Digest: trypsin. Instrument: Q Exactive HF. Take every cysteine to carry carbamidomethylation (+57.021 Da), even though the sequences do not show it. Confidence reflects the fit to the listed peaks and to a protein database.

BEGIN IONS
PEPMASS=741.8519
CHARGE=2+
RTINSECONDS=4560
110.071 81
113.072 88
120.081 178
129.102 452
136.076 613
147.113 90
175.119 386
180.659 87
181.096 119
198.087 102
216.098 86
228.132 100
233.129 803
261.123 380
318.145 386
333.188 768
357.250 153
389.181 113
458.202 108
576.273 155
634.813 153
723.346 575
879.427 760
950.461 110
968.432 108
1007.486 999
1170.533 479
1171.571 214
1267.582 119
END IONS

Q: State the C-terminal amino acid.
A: R, arginine.

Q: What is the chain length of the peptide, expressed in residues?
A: 16 residues.

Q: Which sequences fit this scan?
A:
  GGTPYGAGVFAGDGTR	near certain

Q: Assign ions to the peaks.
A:
  120.081 imm(F)
  136.076 imm(Y)
  175.119 y1
  198.087 b3-18
  216.098 b3
  228.132 AGV internal
  233.129 PY-28 internal
  261.123 PY internal
  318.145 PYG internal
  333.188 y3
  389.181 PYGA internal
  458.202 b5-18
  576.273 y6
  723.346 y7
  879.427 y9
  950.461 y10
  1007.486 y11
  1170.533 y12
  1267.582 y13

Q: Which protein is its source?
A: NAD(P)H dehydrogenase (quinone) (LOC100811224, I1J8X9), residues 225 to 240 (not unique: other genes encoding it, 1).